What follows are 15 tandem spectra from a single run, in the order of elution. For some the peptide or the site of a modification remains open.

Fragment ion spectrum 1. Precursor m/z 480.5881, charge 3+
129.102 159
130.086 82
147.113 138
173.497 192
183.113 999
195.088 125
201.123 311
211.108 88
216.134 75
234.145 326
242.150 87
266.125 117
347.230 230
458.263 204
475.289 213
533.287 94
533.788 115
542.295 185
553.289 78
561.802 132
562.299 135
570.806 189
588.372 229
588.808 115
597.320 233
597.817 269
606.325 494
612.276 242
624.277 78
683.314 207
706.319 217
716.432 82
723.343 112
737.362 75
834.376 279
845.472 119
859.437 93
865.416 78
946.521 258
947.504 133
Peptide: EVAGHTEQLQISK
Confidence: 99%
Other contenders: n/a
Cleavages seen: 11 of 12
Marked peaks: 129.10 -> y1-H2O+, 130.09 -> y1-NH3+, 147.11 -> y1+, 195.09 -> int. GH, 201.12 -> a2+, 211.11 -> b2-H2O+, 216.13 -> y2-H2O+, 234.15 -> y2+, 242.15 -> int. QL, 266.13 -> int. AGH, 347.23 -> y3+, 458.26 -> y4-NH3+, 475.29 -> y4+, 533.29 -> y9-H2O++, 533.79 -> y9-H2O++ isotope, 542.30 -> y9++, 561.80 -> y10-H2O++, 562.30 -> y10-H2O++ isotope, 570.81 -> y10++, 588.37 -> y5+, 597.32 -> y11-H2O++, 597.82 -> y11-NH3++, 606.33 -> y11++, 706.32 -> b7-H2O+, 716.43 -> y6+, 834.38 -> b8-H2O+, 845.47 -> y7+, 946.52 -> y8+

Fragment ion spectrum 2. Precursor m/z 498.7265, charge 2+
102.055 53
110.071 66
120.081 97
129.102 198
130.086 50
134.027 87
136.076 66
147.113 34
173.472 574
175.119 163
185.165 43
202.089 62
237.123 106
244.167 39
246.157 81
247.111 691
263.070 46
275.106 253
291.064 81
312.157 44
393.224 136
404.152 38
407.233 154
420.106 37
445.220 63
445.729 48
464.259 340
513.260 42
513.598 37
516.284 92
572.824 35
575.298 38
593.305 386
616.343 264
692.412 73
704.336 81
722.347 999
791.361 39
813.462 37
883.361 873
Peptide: IC[+58.0055]EEAFAR
Confidence: 99%
Other contenders: n/a
Cleavages seen: 7 of 7
Marked peaks: 102.06 -> imm(E), 120.08 -> imm(F), 175.12 -> y1+, 246.16 -> y2+, 247.11 -> a2+, 263.07 -> int. C[+58.0055]E-CO, 275.11 -> b2+, 291.06 -> int. C[+58.0055]E, 393.22 -> y3+, 404.15 -> b3+, 420.11 -> int. C[+58.0055]EE, 464.26 -> y4+, 575.30 -> y5-H2O+, 593.31 -> y5+, 704.34 -> y6-H2O+, 722.35 -> y6+, 883.36 -> y7+

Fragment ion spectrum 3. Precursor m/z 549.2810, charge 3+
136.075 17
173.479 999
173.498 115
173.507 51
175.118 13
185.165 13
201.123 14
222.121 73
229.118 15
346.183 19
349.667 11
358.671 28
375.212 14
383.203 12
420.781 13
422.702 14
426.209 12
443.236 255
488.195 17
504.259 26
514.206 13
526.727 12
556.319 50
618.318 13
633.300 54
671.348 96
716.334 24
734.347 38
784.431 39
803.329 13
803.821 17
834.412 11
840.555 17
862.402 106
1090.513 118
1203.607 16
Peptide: RAFEETQIDIPGGGR
Confidence: 99%
Other contenders: n/a
Cleavages seen: 10 of 14
Marked peaks: 175.12 -> y1+, 201.12 -> int. ID-CO, 222.12 -> y5++, 229.12 -> int. ID, 346.18 -> y4+, 358.67 -> b6-H2O++, 375.21 -> b3+, 422.70 -> b7-H2O++, 426.21 -> y5-NH3+, 443.24 -> y5+, 488.20 -> int. EETQ, 504.26 -> b4+, 556.32 -> y6+, 633.30 -> b5+, 671.35 -> y7+, 716.33 -> b6-H2O+, 734.35 -> b6+, 784.43 -> y8+, 834.41 -> a7+, 862.40 -> b7+, 1090.51 -> b9+, 1203.61 -> b10+

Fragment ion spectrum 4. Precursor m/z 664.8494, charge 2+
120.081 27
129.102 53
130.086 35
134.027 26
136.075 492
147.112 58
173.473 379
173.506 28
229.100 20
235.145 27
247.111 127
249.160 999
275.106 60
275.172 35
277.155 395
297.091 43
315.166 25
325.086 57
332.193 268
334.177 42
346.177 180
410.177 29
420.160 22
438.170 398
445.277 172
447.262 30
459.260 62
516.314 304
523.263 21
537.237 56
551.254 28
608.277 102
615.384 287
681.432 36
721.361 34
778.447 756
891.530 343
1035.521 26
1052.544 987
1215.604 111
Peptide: LYC[+58.0055]IYVAIGQK
Confidence: 99%
Other contenders: n/a
Cleavages seen: 10 of 10
Marked peaks: 129.10 -> y1-H2O+, 130.09 -> y1-NH3+, 136.08 -> imm(Y), 147.11 -> y1+, 247.11 -> int. C[+58.0055]I-CO, 249.16 -> a2+, 275.11 -> int. C[+58.0055]I, 275.17 -> y2+, 277.16 -> b2+, 297.09 -> int. YC[+58.0055]-CO, 315.17 -> y3-NH3+, 325.09 -> int. YC[+58.0055], 332.19 -> y3+, 334.18 -> int. YVA, 410.18 -> a3+, 420.16 -> b3-H2O+, 438.17 -> b3+, 445.28 -> y4+, 447.26 -> int. IYVA, 516.31 -> y5+, 537.24 -> int. C[+58.0055]IYV, 551.25 -> b4+, 615.38 -> y6+, 778.45 -> y7+, 891.53 -> y8+, 1035.52 -> y9-NH3+, 1052.54 -> y9+, 1215.60 -> y10+

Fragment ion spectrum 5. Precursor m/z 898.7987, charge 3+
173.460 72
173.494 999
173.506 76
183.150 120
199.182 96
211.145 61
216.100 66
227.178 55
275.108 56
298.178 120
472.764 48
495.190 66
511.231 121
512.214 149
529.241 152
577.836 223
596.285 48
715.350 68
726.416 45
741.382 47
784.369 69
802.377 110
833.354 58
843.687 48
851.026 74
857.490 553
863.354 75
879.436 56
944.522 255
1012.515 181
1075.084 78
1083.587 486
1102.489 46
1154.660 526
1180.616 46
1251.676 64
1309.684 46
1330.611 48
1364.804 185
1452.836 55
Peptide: NTNAGAPPGTAYQSPLPLSPGSLSAVAR
Confidence: 90%
Other contenders: n/a
Cleavages seen: 7 of 27
Marked peaks: 183.15 -> int. PL-CO, 211.15 -> int. PL, 216.10 -> b2+, 298.18 -> int. SPL, 472.76 -> y10++, 511.23 -> b6-H2O+, 512.21 -> b6-NH3+, 529.24 -> b6+, 577.84 -> y12++, 726.42 -> y15++, 857.49 -> y9+, 944.52 -> y10+, 1075.08 -> y22-NH3++, 1083.59 -> y22++, 1154.66 -> y12+, 1330.61 -> b14+, 1364.80 -> y14+

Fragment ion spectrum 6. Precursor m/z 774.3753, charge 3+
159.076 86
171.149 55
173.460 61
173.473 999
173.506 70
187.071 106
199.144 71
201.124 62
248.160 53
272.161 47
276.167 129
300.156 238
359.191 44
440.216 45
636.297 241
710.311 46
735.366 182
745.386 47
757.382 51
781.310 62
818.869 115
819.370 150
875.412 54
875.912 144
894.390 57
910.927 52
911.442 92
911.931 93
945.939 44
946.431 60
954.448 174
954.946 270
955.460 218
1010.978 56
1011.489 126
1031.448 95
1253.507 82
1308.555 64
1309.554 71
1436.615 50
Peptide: VVIGGFGDPLIC[+58.0055]DNQVSTGDTR
Confidence: 90%
Other contenders: n/a
Cleavages seen: 6 of 21
Marked peaks: 171.15 -> a2+, 199.14 -> b2+, 276.17 -> y2+, 636.30 -> y6+, 735.37 -> y7+, 745.39 -> b8+, 1253.51 -> y11+
Further peaks fit a co-eluting peptide: DALLSALSIQNYHLEC[+58.0055]NETK [z=3] - 187.07 -> b2+, 248.16 -> y2+, 300.16 -> b3+, 894.39 -> y7+, 1031.45 -> y8+, 1308.56 -> y10+, 1436.62 -> y11+

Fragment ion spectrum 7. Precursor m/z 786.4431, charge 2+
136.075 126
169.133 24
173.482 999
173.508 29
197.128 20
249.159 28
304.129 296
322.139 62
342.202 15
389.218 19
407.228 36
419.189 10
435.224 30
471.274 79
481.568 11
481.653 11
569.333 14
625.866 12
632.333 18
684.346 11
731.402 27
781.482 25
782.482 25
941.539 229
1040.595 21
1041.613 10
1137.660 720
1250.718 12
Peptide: GTYIPVPIVSELQR
Confidence: 90%
Other contenders: n/a
Cleavages seen: 6 of 13
From protein: Coagulation factor XIII A chain (F13A1, A0A8D0SF31)
Organism: Sus scrofa
Marked peaks: 136.08 -> imm(Y), 169.13 -> int. PV-CO, 197.13 -> int. PV, 304.13 -> b3-H2O+, 322.14 -> b3+, 407.23 -> a4+, 435.22 -> b4+, 471.27 -> y8++, 569.33 -> y10++, 632.33 -> y5+, 731.40 -> y6+, 941.54 -> y8+, 1040.60 -> y9+, 1137.66 -> y10+

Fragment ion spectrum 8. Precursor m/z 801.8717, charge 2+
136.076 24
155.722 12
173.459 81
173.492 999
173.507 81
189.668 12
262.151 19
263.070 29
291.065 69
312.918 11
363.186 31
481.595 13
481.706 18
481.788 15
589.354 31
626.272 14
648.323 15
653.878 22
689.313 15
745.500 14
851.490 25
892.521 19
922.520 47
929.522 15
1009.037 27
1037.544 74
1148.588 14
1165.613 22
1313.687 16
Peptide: C[+58.0055]EFQDAYVLLSEK
Confidence: 99%
Other contenders: n/a
Cleavages seen: 7 of 12
Marked peaks: 136.08 -> imm(Y), 263.07 -> a2+, 291.07 -> b2+, 363.19 -> y3+, 589.35 -> y5+, 648.32 -> y11-NH3++, 851.49 -> y7+, 922.52 -> y8+, 1037.54 -> y9+, 1148.59 -> y10-NH3+, 1165.61 -> y10+

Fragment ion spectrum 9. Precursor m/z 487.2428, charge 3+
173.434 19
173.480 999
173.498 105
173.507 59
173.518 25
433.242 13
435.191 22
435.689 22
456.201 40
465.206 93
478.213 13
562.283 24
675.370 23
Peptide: TFLC[+58.0055]YVIEAQSK
Confidence: 90%
Other contenders: n/a
Cleavages seen: 3 of 11
Marked peaks: 433.24 -> y4+, 562.28 -> y5+, 675.37 -> y6+

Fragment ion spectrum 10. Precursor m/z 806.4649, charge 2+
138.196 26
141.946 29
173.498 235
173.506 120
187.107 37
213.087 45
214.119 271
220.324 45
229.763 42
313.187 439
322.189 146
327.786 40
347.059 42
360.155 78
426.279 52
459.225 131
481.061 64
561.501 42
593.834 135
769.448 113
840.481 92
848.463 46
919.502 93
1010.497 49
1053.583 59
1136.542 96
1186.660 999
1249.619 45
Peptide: VNVIPAVAQAIVDFR
Confidence: 90%
Other contenders: n/a
Cleavages seen: 6 of 14
Marked peaks: 214.12 -> b2+, 313.19 -> b3+, 322.19 -> y2+, 593.83 -> y11++, 848.46 -> y7+, 919.50 -> y8+, 1186.66 -> y11+

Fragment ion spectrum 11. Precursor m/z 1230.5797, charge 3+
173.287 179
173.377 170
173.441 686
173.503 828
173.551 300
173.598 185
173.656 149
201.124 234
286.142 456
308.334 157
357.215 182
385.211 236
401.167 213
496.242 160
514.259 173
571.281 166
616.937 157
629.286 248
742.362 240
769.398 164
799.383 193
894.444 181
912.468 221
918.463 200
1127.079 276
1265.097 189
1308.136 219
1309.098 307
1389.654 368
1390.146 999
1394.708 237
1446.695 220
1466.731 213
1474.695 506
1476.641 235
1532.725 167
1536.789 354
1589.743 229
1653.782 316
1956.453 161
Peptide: DLGVEDLGIYSC[+58.0055]DVTETDGIAASYLIDEEELKR
Confidence: 90%
Other contenders: n/a
Cleavages seen: 11 of 32
Marked peaks: 201.12 -> a2+, 286.14 -> b3+, 357.22 -> a4+, 385.21 -> b4+, 401.17 -> int. GVED, 496.24 -> b5-H2O+, 514.26 -> b5+, 629.29 -> b6+, 742.36 -> b7+, 799.38 -> b8+, 894.44 -> b9-H2O+, 912.47 -> b9+, 918.46 -> y7+, 1308.14 -> y23++, 1389.65 -> y24++, 1390.15 -> y24++ isotope, 1394.71 -> y11+, 1474.70 -> y26++, 1536.79 -> y13+

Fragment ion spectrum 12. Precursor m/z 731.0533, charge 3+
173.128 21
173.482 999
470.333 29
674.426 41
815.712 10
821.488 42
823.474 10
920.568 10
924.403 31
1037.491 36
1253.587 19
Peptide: TVIGDHGDEIFSVFGFPLLK
Confidence: 90%
Other contenders: n/a
Cleavages seen: 6 of 19
Marked peaks: 173.13 -> a2+, 470.33 -> y4+, 674.43 -> y6+, 821.49 -> y7+, 920.57 -> y8+, 924.40 -> b9+, 1037.49 -> b10+, 1253.59 -> b12-H2O+

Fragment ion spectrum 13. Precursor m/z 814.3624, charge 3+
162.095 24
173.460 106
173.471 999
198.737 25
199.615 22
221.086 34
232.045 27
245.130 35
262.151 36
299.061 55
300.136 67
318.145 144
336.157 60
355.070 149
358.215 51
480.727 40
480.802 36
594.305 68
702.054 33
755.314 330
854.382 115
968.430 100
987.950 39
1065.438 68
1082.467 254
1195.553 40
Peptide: FSTMPFLFC[+58.0055]NINNVC[+58.0055]NFASR
Confidence: 90%
Other contenders: n/a
Cleavages seen: 9 of 19
Marked peaks: 245.13 -> int. PF, 262.15 -> y2+, 318.15 -> b3-H2O+, 336.16 -> b3+, 358.22 -> int. PFL, 594.31 -> y5+, 755.31 -> y6+, 854.38 -> y7+, 968.43 -> y8+, 987.95 -> y16++, 1065.44 -> y9-NH3+, 1082.47 -> y9+, 1195.55 -> y10+

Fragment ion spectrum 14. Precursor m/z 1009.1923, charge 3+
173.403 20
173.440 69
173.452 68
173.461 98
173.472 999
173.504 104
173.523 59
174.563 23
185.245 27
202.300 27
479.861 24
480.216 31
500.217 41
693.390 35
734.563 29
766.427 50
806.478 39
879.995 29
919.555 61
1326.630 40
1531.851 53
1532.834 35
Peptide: SPVPSLPSTTPC[+58.0055]TPAPLC[+58.0055]QLLLTQVFAK
Confidence: 60%
Other contenders: n/a
Marked peaks: 693.39 -> y6+, 766.43 -> y13++, 806.48 -> y7+, 919.56 -> y8+, 1326.63 -> b13+, 1531.85 -> y13+

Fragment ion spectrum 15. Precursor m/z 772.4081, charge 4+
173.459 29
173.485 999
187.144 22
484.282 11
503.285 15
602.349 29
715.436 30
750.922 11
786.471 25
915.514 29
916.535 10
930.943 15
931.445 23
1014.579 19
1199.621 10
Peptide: TLSSISTSTDAASVVHSTDLVVEAIVENLK
Confidence: 60%
Other contenders: n/a
Marked peaks: 187.14 -> a2+, 503.29 -> y4+, 602.35 -> y5+, 715.44 -> y6+, 786.47 -> y7+, 915.51 -> y8+, 930.94 -> b19++, 931.45 -> b19++ isotope, 1014.58 -> y9+

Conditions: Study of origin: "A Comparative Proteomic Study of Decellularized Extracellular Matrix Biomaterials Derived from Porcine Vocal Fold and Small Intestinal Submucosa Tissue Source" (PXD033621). organism=Sus scrofa. Sample conditions: material: vocal fold; treatment: decellularized. The peptides come from proteins digested with trypsin. The mass spectrometer used for acquisition was Orbitrap Fusion.